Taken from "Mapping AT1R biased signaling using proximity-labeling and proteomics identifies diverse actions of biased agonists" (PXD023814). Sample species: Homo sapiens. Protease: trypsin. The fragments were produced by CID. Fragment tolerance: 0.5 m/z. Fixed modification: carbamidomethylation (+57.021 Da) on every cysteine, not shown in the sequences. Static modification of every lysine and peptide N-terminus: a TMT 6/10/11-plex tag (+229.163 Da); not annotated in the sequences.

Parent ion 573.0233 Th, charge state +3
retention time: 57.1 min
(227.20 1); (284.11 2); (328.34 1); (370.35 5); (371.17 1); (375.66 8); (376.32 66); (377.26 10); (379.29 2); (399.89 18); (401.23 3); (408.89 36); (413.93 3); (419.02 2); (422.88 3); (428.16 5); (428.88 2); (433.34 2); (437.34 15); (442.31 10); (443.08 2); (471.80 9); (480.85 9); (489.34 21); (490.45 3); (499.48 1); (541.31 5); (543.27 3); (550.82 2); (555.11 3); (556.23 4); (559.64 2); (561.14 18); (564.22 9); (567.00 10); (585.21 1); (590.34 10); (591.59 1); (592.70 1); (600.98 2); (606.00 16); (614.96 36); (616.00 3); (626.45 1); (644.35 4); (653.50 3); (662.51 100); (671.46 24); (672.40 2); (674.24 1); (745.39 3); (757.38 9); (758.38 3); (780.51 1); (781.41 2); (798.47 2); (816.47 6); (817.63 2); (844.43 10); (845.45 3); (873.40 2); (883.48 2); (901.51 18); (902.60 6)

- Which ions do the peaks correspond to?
  376.32 -> y(1) | 489.34 -> y(2) | 590.34 -> y(3) | 816.47 -> y(5) | 408.89 -> y(5)^2 | 437.34 -> y(6)^2 | 480.85 -> y(7)^2 | 543.27 -> b(3) | 757.38 -> b(5) | 844.43 -> b(6) | 422.88 -> b(6)^2 | 901.51 -> b(7) | 564.22 -> b(9)^2 | 614.96 -> b(10)^2 | 671.46 -> b(11)^2 | 471.80 -> y(7)-18^2 | 442.31 -> b(7)-18^2 | 606.00 -> b(10)-18^2 | 662.51 -> b(11)-18^2 | 567.00 -> prec-18^3 | 377.26 -> y(1) M+1 | 490.45 -> y(2) M+1 | 758.38 -> b(5) M+1 | 817.63 -> y(5) M+1 | 845.45 -> b(6) M+1 | 902.60 -> b(7) M+1

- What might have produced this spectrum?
  SLLTLSGPETLK
Confidence: 99%

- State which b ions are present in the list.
  b3, b5, b6, b7, b9, b10 and b11.